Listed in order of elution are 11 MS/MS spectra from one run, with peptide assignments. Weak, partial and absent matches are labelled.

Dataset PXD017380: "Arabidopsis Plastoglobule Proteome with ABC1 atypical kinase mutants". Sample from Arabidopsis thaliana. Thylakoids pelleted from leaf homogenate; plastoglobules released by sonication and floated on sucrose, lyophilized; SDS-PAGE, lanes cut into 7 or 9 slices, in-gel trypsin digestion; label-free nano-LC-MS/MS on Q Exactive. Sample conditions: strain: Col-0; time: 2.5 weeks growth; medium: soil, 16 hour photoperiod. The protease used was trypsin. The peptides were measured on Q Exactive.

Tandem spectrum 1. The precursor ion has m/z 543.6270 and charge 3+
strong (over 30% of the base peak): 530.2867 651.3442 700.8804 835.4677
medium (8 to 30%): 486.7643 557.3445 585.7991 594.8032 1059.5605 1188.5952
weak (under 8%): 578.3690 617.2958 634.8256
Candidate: DLVIESHDAAFK(+57.02)VK 65%; or DLVIESHDAAFKVK(+57.02) 5%
These differ only in where the modification sits.
Peaks accounted for, assuming the first: 651.34 -> y_11(2+) | 700.88 -> y_12(2+) | 530.29 -> y_9(2+) | 835.47 -> y_7 | 594.80 -> y_10(2+) | 1059.56 -> y_9 | 585.80 -> y_10-18(2+) | 1188.60 -> y_10 | 486.76 -> y_8(2+) | 578.37 -> y_4

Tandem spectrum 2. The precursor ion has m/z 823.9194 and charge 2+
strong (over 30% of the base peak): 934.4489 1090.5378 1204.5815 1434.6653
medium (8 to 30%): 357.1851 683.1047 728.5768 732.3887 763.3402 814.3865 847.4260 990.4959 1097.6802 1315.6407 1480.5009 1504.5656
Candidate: IVTENGVSDETDVIR 90%
Peaks accounted for: 1434.67 -> y_13 | 934.45 -> y_8 | 1204.58 -> y_11 | 1090.54 -> y_10 | 732.39 -> y_6

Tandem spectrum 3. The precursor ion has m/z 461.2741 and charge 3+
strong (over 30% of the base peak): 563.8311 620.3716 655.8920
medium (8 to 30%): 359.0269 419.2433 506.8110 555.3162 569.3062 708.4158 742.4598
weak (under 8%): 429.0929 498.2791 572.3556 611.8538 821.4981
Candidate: AAINNRPLLPFR 99%
Peaks accounted for: 620.37 -> y_10(2+) | 563.83 -> y_9(2+) | 655.89 -> y_11(2+) | 742.46 -> y_6 | 419.24 -> y_3 | 506.81 -> y_8(2+) | 555.32 -> y_9-17(2+) | 498.28 -> internal-INNR | 611.85 -> y_10-17(2+)

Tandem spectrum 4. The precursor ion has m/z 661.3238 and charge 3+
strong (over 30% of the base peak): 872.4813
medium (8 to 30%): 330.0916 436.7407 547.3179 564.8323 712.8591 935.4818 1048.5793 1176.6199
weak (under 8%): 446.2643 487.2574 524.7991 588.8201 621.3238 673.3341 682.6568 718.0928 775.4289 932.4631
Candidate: SNGGELTM(+15.99)GAIEK(+57.02)MELTK 30%; or SNGGELTM(+15.99)GAIE(+57.02)KMELTK 5%
These differ only in where the modification sits.
Peaks accounted for, assuming the first: 1176.62 -> y_10 | 712.86 -> y_12(2+) | 935.48 -> y_7 | 1048.58 -> y_8 | 588.82 -> y_10(2+) | 621.32 -> y_5 | 524.80 -> y_8(2+)

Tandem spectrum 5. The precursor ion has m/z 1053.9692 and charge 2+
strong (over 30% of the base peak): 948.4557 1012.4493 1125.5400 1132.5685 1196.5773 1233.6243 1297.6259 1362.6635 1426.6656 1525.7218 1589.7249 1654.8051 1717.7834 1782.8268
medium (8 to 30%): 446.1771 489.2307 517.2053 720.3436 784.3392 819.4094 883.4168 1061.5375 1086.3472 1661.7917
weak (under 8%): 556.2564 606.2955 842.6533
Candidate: C(+57.02)VEGAYETAIEVNNFM(+15.99)SR with an M+1 precursor 99%
Peaks accounted for: 1525.72 -> y_13-64 | 1589.72 -> y_13 | 1297.63 -> y_11 | 1233.62 -> y_11-64 | 1012.45 -> y_8 | 1782.83 -> y_16-64 | 1426.67 -> y_12 | 1125.54 -> y_9 | 1717.78 -> y_15 | 1362.66 -> y_12-64 | 1196.58 -> y_10 | 948.46 -> y_8-64 | 784.34 -> y_6 | 883.42 -> y_7 | 1061.54 -> y_9-64 | 819.41 -> y_7-64 | 720.34 -> y_6-64 | 517.21 -> b_5 | 446.18 -> b_4 | 556.26 -> y_4

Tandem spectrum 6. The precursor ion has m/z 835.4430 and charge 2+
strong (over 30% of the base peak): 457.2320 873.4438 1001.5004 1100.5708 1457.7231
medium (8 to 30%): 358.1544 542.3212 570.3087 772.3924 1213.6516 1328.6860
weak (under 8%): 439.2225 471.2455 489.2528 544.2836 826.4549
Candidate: LVEDIVQTS(+27.99)INTGPR 80%; or LVEDIVQTSINT(+27.99)GPR 5%
These differ only in where the modification sits.
Peaks accounted for, assuming the first: 1100.57 -> y_10 | 1001.50 -> y_9 | 1457.72 -> y_13 | 873.44 -> y_8 | 457.23 -> b_4 | 1328.69 -> y_12 | 1213.65 -> y_11 | 542.32 -> a_5 | 772.39 -> y_7 | 570.31 -> b_5 | 439.22 -> b_4-18 | 544.28 -> y_5

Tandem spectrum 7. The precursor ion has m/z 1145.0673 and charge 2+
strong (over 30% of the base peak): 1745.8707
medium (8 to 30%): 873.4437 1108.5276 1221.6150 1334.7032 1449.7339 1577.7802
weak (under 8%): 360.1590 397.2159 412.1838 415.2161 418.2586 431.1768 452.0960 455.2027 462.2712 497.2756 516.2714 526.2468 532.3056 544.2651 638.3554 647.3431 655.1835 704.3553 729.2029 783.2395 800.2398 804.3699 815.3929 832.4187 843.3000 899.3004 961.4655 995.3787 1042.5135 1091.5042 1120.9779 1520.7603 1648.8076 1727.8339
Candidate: ALTEEPAGADLIFEQGDNITGK 99%
Peaks accounted for: 1745.87 -> y_17 | 1108.53 -> y_10 | 1577.78 -> y_15 | 1221.62 -> y_11 | 1449.73 -> y_13 | 1334.70 -> y_12 | 873.44 -> y_17(2+) | 1727.83 -> y_17-18 | 1520.76 -> y_14 | 704.36 -> y_7 | 961.47 -> y_9 | 1648.81 -> y_16 | 397.22 -> b_4-18 | 412.18 -> internal-PAGAD | 526.25 -> b_5-18 | 832.42 -> y_8 | 532.31 -> y_5 | 544.27 -> b_5 | 1091.50 -> y_10-17 | 415.22 -> b_4 | 815.39 -> y_8-17 | 418.26 -> y_4 | 647.34 -> y_6

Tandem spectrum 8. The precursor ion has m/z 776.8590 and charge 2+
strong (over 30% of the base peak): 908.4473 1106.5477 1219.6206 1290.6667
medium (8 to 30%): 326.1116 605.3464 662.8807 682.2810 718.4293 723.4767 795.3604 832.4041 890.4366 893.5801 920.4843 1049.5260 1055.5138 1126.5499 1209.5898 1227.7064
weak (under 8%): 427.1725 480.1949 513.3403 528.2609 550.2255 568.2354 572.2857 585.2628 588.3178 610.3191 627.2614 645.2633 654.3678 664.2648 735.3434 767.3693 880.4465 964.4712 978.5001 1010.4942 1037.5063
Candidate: EEATHNLLFATC(+57.02)F 99%
Peaks accounted for: 908.45 -> b_8 | 795.36 -> b_7 | 326.11 -> y_2 | 1055.51 -> b_9 | 1126.55 -> b_10 | 890.44 -> b_8-18 | 682.28 -> b_6 | 1209.59 -> b_11-18 | 664.26 -> b_6-18 | 880.45 -> a_8 | 1037.51 -> b_9-18 | 767.37 -> a_7 | 568.24 -> b_5 | 550.23 -> b_5-18 | 480.19 -> y_4-18 | 627.26 -> y_5-18 | 645.26 -> y_5 | 528.26 -> b_9(2+)

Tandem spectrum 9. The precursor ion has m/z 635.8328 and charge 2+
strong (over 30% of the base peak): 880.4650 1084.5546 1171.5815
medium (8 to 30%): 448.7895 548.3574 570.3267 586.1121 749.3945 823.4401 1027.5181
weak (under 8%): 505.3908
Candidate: VSGFGGW(+31.99)FLLR 90%
Peaks accounted for: 880.47 -> y_7 | 1084.55 -> y_9 | 1171.58 -> y_10 | 1027.52 -> y_8 | 749.39 -> y_5-17 | 823.44 -> y_6 | 548.36 -> y_4

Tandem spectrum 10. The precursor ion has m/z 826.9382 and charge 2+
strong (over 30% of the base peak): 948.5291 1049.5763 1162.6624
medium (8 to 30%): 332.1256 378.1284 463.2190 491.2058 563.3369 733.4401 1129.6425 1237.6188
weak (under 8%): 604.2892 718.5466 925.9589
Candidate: FS(+27.99)DLLTNTGIQFLR 20%; or (+27.99)-FSDLLTNTGIQFLR 15%
These differ only in where the modification sits.
Peaks accounted for, assuming the first: 1049.58 -> y_9 | 1162.66 -> y_10 | 948.53 -> y_8 | 378.13 -> b_3 | 733.44 -> y_6 | 463.22 -> a_4 | 491.21 -> b_4 | 563.34 -> y_4 | 604.29 -> b_5

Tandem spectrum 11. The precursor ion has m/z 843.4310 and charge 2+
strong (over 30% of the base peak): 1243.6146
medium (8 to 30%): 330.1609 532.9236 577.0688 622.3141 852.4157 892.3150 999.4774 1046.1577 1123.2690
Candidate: LTDLPFFDLM(+31.99)SIGGK 35%
Peaks accounted for: 1243.61 -> y_11 | 330.16 -> b_3 | 622.31 -> y_11(2+) | 999.48 -> y_9 | 852.42 -> y_8